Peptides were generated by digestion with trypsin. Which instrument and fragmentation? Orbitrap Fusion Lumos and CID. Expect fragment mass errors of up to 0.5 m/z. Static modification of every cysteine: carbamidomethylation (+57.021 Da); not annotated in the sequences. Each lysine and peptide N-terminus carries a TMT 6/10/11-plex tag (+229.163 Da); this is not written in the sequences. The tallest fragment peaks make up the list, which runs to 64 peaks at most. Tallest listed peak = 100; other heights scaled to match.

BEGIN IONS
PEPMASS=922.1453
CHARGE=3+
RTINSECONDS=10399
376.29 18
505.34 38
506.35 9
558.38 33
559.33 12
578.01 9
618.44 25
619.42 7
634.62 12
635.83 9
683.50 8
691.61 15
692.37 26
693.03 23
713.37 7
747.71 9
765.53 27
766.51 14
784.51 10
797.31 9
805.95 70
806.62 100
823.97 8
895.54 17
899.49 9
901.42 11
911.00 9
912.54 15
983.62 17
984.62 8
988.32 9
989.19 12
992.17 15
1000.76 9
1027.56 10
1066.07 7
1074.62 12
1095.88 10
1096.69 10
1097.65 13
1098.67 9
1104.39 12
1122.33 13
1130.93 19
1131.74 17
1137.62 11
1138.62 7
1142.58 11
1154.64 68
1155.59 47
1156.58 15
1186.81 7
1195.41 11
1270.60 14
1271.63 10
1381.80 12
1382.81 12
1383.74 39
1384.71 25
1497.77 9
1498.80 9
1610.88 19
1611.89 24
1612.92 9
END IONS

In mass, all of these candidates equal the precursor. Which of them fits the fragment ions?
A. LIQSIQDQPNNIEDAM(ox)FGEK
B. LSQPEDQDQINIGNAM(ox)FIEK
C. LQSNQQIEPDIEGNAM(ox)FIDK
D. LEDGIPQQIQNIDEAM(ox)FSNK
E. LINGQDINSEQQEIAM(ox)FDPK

B - LSQPEDQDQINIGNAM(ox)FIEK.

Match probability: 99%
Ion assignments:
376.29,y1+
505.34,y2+
618.44,y3+
765.53,y4+
912.54,y5+
983.62,y6+
1097.65,y7+
1154.64,y8+
578.01,y8++
634.62,y9++
1381.80,y10+
691.61,y10++
1104.39,y17++
558.38,b3+
784.51,b5+
899.49,b6+
1027.56,b7+
1142.58,b8+
1270.60,b9+
1383.74,b10+
692.37,b10++
1497.77,b11+
1610.88,b12+
805.95,b12++
1000.76,b16++
1130.93,b18++
1195.41,b19++
895.54,y5-NH3+
1137.62,y8-NH3+
683.50,b10-H2O++
506.35,y2+ isotope
559.33,b3+ isotope
619.42,y3+ isotope
984.62,y6+ isotope
1098.67,y7+ isotope
1138.62,y8-NH3+ isotope
1155.59,y8+ isotope
1271.63,b9+ isotope
1382.81,y10+ isotope
1384.71,b10+ isotope
1498.80,b11+ isotope